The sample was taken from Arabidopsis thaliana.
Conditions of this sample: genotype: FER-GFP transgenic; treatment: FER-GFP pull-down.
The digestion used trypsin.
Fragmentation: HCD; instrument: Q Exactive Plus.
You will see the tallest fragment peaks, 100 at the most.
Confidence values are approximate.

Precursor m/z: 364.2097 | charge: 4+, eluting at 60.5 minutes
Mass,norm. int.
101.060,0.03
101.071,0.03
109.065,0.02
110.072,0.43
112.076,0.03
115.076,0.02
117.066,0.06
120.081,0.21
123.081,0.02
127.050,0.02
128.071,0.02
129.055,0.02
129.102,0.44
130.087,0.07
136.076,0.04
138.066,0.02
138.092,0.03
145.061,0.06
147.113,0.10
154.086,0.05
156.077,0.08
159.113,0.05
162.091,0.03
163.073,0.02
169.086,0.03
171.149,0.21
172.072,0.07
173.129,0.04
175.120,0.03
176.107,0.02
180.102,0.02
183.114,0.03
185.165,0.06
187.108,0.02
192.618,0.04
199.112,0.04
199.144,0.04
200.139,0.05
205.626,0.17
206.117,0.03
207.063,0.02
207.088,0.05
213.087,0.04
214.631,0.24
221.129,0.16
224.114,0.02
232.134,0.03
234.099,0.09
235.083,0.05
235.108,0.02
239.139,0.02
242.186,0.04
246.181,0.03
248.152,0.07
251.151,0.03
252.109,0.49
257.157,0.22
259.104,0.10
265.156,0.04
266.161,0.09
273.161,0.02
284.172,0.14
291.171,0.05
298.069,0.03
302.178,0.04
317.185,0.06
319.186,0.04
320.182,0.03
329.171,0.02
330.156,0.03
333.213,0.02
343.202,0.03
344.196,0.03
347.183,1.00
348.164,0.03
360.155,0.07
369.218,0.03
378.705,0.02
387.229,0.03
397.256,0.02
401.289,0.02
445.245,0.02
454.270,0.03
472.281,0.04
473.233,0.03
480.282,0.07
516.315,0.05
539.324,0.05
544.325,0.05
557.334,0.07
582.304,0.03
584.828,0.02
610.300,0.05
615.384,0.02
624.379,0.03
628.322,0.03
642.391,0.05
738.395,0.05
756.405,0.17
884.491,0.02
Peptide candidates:
* VVSGNLKPDFLHK (0.99)
Mods: none; Precursor error: +0.5 ppm; Explained intensity: 32%; Neutral mass: 1452.810 Da
Ions assigned: 110.07 imm. H; 120.08 imm. F; 129.10 y1-H2O; 130.09 y1-NH3; 147.11 y1; 171.15 a2; 199.14 b2; 259.10 int. SGN; 266.16 y2-H2O; 284.17 y2; 343.20 b4; 360.16 int. PDF; 378.71 y6++; 397.26 y3; 544.33 y4; 584.83 y10++; 610.30 int. PDFLH; 738.40 y6-H2O; 756.41 y6